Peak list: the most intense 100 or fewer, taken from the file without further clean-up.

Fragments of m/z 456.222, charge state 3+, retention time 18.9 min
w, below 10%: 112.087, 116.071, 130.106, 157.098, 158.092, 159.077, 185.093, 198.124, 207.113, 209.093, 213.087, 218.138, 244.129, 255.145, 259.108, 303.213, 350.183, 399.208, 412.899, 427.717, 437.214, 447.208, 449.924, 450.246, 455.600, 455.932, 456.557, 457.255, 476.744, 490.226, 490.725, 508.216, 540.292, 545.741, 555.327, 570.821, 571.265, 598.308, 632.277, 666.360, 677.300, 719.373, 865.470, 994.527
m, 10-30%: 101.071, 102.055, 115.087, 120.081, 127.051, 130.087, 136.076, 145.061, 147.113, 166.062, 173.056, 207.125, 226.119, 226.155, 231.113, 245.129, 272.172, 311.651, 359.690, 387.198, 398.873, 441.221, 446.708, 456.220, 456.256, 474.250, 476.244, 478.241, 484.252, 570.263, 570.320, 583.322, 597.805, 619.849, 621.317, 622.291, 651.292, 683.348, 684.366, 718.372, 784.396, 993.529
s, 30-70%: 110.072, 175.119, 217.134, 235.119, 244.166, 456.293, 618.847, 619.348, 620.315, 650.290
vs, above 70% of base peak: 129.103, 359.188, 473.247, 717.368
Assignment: GDDKPHPFSNPR (confidence 0.99)
Modifications: none; Bond coverage: 10 of 11; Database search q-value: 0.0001; Observed mass: 1365.644 Da; Residues whose order the peaks leave open: S9-N10
Labelled peaks: {"717.368": "y6", "473.247": "y4", "359.188": "y6++", "620.315": "y5", "175.119": "y1", "110.072": "immonium H", "650.290": "b6", "359.690": "y6++ isotope", "718.372": "y6 isotope", "456.220": "p+++", "120.081": "immonium F", "621.317": "y5 isotope", "173.056": "b2", "272.172": "y2", "474.250": "y4 isotope", "478.241": "DKPH internal", "476.244": "y8++", "145.061": "a2", "398.873": "y10+++", "622.291": "a6", "651.292": "b6 isotope", "597.805": "y10++", "255.145": "y2-NH3", "598.308": "y10++ isotope", "399.208": "y10+++ isotope", "427.717": "y7++", "437.214": "y11+++", "476.744": "y8++ isotope", "112.087": "immonium R-NH3", "158.092": "y1-NH3", "456.557": "p+++ isotope", "632.277": "b6-H2O", "540.292": "y9++", "719.373": "y6 2nd isotope", "350.183": "y6-H2O++"}
Probable second peptide in the scan: RTEPVTLEHER, charge 3, m/z 456.24; its peaks: b3 387.198, y3 441.221, b4 484.252, y4 570.263, b5 583.322, y5 683.348, b6 684.366, y6 784.396

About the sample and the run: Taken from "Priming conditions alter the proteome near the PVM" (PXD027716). Sample: Mus musculus. Sample conditions: strain: T. gondii ME49 expressing GFP and luciferase; material: bone marrow-derived dendritic cells; treatment: Toxoplasma gondii infection; time: 2 h post-infection. enzyme=trypsin. These are HCD spectra acquired on Q Exactive HF.